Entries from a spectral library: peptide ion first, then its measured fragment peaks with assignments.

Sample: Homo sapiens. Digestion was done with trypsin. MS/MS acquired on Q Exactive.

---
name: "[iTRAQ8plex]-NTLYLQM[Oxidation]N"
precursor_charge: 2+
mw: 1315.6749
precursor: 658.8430
mz: [101.071, 110.071, 123.795, 133.061, 136.076, 141.093, 141.103, 145.100, 147.108, 160.088, 162.094, 163.097, 163.120, 167.082, 188.066, 188.146, 188.478, 195.076, 199.070, 201.183, 203.183, 216.098, 216.711, 217.133, 219.192, 245.113, 251.270, 255.087, 259.074, 262.085, 263.069, 268.166, 277.155, 280.097, 305.205, 323.222, 390.144, 419.252, 463.065, 471.221, 476.275, 502.289, 520.297, 589.356, 605.389, 615.368, 633.384, 768.451, 796.446, 847.566, 909.536]
rel_int: [6, 6, 5, 27, 51, 9, 7, 6, 10, 32, 11, 24, 6, 7, 7, 8, 5, 19, 5, 34, 6, 29, 5, 35, 10, 100, 5, 9, 26, 7, 7, 5, 5, 56, 5, 8, 7, 32, 6, 7, 7, 24, 44, 9, 10, 18, 66, 21, 60, 5, 9]
ann: ["immonium Q", null, null, "y1", "immonium Y", null, null, null, null, null, null, null, null, null, null, null, null, null, null, null, null, "y2-CH4SO", null, null, null, null, null, null, null, "y2-H2O", "y2-NH3", null, "int(LY)", "y2", null, null, "y3-H2O", "b1", null, null, null, "b2-H2O", "b2", null, "a3", "b3-H2O", "b3", "a4", "b4", null, "b5"]
Reliability: 99%

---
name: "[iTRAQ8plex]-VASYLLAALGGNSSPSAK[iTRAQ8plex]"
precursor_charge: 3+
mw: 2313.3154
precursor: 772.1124
mz: [110.072, 136.076, 141.093, 143.100, 145.100, 145.110, 147.109, 149.117, 157.098, 159.091, 160.088, 162.094, 169.097, 169.133, 175.120, 197.129, 201.183, 203.184, 205.190, 219.193, 221.194, 223.201, 253.077, 255.086, 259.092, 285.134, 305.208, 353.722, 354.202, 363.210, 404.277, 418.295, 419.751, 451.314, 475.317, 476.294, 503.222, 505.230, 508.757, 511.811, 522.353, 544.339, 562.348, 580.356, 609.382, 651.391, 652.297, 706.437, 707.429, 725.409, 738.424, 793.467, 838.495, 851.509, 933.468, 949.493, 951.580, 1016.506, 1022.620, 1034.521, 1047.634, 1093.654, 1108.587, 1268.627]
rel_int: [28, 100, 16, 13, 20, 7, 14, 6, 7, 10, 6, 7, 8, 38, 8, 31, 32, 30, 12, 27, 21, 8, 7, 19, 8, 11, 17, 8, 7, 7, 20, 8, 27, 71, 9, 28, 8, 27, 7, 18, 10, 9, 15, 20, 13, 14, 19, 41, 17, 32, 30, 12, 52, 16, 10, 9, 21, 20, 18, 9, 8, 15, 7, 9]
ann: [null, "immonium Y", null, null, null, null, null, null, null, null, null, null, null, null, null, null, null, null, null, null, null, null, null, null, null, null, null, "y4++", null, null, "b1", null, null, "y1", "b2", null, null, null, null, null, "y2", "b3-H2O", "b3", null, "y3", null, null, "y4", null, "b4", null, "y5", "b5", null, null, null, "b6", null, "b7", null, null, "b8", "y9", null]
Reliability: 99%

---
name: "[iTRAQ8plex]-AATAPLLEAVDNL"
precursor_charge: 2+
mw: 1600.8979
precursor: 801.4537
mz: [102.055, 102.068, 110.072, 111.756, 133.086, 143.118, 159.104, 161.111, 163.098, 171.112, 175.096, 175.119, 177.112, 183.149, 201.183, 211.144, 212.091, 215.103, 221.192, 229.120, 230.078, 230.248, 243.133, 246.144, 255.086, 259.092, 274.274, 274.303, 280.129, 298.140, 301.182, 310.189, 314.170, 324.229, 330.128, 348.169, 348.250, 358.714, 376.248, 415.258, 447.284, 453.270, 471.798, 504.304, 523.851, 524.307, 530.323, 536.321, 548.331, 591.369, 601.356, 619.369, 716.419, 738.278, 829.506, 942.589, 1071.642, 1076.525, 1142.652, 1143.702, 1581.429]
rel_int: [8, 3, 2, 2, 19, 4, 4, 3, 3, 4, 2, 3, 4, 4, 2, 4, 4, 2, 2, 2, 3, 25, 9, 4, 9, 7, 100, 4, 2, 3, 3, 3, 3, 3, 2, 2, 2, 26, 11, 14, 11, 10, 11, 2, 2, 3, 8, 3, 14, 2, 9, 53, 3, 2, 53, 12, 3, 2, 3, 2, 2]
ann: ["immonium E", null, null, null, null, null, null, null, null, null, null, null, null, null, null, null, null, null, null, "y2-NH3", null, null, null, "y2", null, null, null, null, null, null, null, null, "int(LEA)", "int(PLL)", null, null, "a1", null, "b1", null, "b2", "int(PLLE)", null, null, null, "int(PLLEA)", "b3-H2O", null, "b3", null, "b4-H2O", "b4", "b5", null, "b6", "b7", "b8", null, "b9", null, null]
Reliability: 99%

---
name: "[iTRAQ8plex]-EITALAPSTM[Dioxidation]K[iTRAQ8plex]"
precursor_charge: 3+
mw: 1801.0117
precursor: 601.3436
mz: [106.731, 110.188, 122.688, 129.512, 131.504, 133.086, 136.701, 141.093, 141.102, 143.100, 145.100, 145.110, 147.109, 157.097, 160.088, 162.095, 163.097, 166.086, 185.091, 201.183, 203.184, 210.166, 219.193, 221.195, 223.201, 255.084, 305.207, 312.846, 315.689, 317.169, 323.220, 351.208, 387.796, 396.162, 396.802, 434.252, 450.242, 451.316, 547.337, 595.280, 604.359, 614.342, 630.371, 648.379, 701.409, 715.392, 719.420, 792.586, 802.421, 832.507, 899.475, 903.531, 1394.291, 1776.292]
rel_int: [6, 5, 6, 6, 6, 14, 6, 9, 10, 7, 13, 9, 12, 24, 13, 7, 9, 8, 7, 61, 11, 8, 44, 8, 7, 8, 10, 6, 11, 9, 34, 32, 13, 6, 10, 50, 25, 40, 13, 6, 10, 10, 46, 29, 10, 26, 100, 7, 32, 51, 39, 14, 7, 7]
ann: [null, null, null, null, null, null, null, null, null, null, null, null, null, "int(PS-CO)", null, null, null, null, "int(PS)", null, null, null, null, null, null, null, null, null, null, null, null, null, null, null, null, "b1", "y5++", "y1", "b2", null, null, "y2", "b3-H2O", "b3", "b4-H2O", "y3", "b4", null, "y4", "b5", "y5", "b6", null, null]
Reliability: 90%